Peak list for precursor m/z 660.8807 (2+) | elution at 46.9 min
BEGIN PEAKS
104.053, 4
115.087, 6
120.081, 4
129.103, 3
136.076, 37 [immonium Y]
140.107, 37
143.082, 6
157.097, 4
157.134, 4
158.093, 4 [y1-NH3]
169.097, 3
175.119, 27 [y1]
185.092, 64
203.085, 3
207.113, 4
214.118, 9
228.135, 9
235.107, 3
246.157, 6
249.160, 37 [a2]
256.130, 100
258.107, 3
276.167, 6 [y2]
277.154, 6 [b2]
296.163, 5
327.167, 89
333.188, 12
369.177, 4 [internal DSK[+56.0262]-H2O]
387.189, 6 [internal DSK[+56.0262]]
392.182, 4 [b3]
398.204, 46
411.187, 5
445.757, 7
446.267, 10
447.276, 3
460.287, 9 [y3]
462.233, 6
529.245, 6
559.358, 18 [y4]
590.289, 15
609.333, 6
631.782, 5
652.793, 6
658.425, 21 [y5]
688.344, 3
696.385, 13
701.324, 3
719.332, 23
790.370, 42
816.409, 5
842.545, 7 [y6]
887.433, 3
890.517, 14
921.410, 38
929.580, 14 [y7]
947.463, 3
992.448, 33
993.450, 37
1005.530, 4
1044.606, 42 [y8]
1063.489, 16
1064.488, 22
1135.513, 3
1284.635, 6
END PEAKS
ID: YIDSK[+56.0262]VVK[+56.0262]TR
Confidence: 90%
Chemical formula: C60H101N15O18
Theoretical neutral mass: 1319.7449 Da
Explained intensity: 24%
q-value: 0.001
Organism: Homo sapiens

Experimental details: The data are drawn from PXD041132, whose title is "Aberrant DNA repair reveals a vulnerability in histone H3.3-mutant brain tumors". Organism(s): Homo sapiens. Conditions of this sample: strain: U2OS; material: cells (histone gel bands from total extract). The digestion used trypsin. Acquisition: HCD on Q Exactive HF.